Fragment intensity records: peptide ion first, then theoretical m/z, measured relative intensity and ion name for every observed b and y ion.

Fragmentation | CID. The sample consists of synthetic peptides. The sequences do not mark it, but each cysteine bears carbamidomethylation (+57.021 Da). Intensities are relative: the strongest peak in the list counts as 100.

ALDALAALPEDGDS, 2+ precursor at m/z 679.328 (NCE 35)
300.155 = 1 b3
371.193 = 3 b4
484.277 = 8 b5
555.314 = 10 b6
619.221 = 100 y6
626.351 = 60 b7
732.305 = 58 y7
739.435 = 91 b8
803.342 = 13 y8
874.379 = 16 y9
965.530 = 1 b10
987.463 = 2 y10
1252.606 = 1 b13

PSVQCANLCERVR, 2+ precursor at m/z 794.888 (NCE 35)
274.187 = 19 y2
284.160 = 10 b3
412.219 = 32 b4
430.288 = 48 y3
473.748 = 3 y7²⁺
509.267 = 6 y8²⁺
559.331 = 13 y4
572.250 = 10 b5
589.282 = 13 y9²⁺
643.287 = 13 b6
653.311 = 23 y10²⁺
658.298 = 19 b11²⁺
702.845 = 100 y11²⁺
707.832 = 13 b12²⁺
719.362 = 19 y5
746.361 = 39 y12²⁺
757.330 = 16 b7
832.446 = 13 y6
870.414 = 16 b8
946.489 = 13 y7
1017.526 = 16 y8
1159.487 = 16 b10
1177.557 = 13 y9
1305.615 = 3 y10
1315.588 = 26 b11
1414.657 = 42 b12

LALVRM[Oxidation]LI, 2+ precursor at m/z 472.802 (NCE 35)
185.128 = 16 b2
245.186 = 100 y2
298.213 = 12 b3
324.199 = 5 y5²⁺
350.712 = 7 b6²⁺
380.741 = 36 y6²⁺
392.221 = 5 y3
397.281 = 7 b4
407.254 = 52 b7²⁺
416.260 = 7 y7²⁺
548.323 = 18 y4
553.382 = 4 b5
647.391 = 18 y5
700.417 = 16 b6
760.475 = 34 y6
813.502 = 29 b7
831.512 = 7 y7